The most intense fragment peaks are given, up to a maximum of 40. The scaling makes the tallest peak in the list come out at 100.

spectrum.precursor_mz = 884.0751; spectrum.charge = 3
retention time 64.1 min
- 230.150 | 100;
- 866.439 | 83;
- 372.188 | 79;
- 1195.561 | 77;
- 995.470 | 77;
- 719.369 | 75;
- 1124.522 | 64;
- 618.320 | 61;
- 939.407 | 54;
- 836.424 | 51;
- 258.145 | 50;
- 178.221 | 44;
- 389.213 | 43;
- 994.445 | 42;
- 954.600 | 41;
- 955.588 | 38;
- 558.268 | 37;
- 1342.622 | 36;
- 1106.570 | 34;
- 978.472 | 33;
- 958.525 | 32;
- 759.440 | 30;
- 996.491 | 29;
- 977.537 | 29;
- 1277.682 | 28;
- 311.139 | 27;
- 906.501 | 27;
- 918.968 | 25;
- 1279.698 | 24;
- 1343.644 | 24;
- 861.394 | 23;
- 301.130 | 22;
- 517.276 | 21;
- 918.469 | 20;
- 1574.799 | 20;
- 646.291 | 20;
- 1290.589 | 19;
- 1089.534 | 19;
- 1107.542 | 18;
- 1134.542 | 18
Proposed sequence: [Carbamidomethyl]-SLNWSSFVDNTFAEEFTTQNQK, probability 0.60 or something unlisted, probability 0.40
Neutral mass: 2649.203 Da
Peaks accounted for: 230.150 a2; 258.145 b2; 301.130 int(NW); 372.188 b3; 389.213 y3; 517.276 y4; 558.268 b4; 618.320 y5; 719.369 y6; 861.394 b7-H2O; 866.439 y7; 978.472 b8; 994.445 y17-H2O++; 995.470 y8; 1124.522 y9; 1195.561 y10; 1290.589 b11-H2O; 1342.622 y11

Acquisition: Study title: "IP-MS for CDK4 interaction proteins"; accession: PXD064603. Organism: Homo sapiens. The sample: strain: HEK-293T; material: cells; genotype: Flag-CDK4 overexpression; treatment: anti-Flag immunoprecipitation; time: 48 h after transfection; extract: Flag M2-agarose pull-down, SDS-PAGE. The digesting enzyme was trypsin. Instrument: Orbitrap Fusion Lumos, HCD.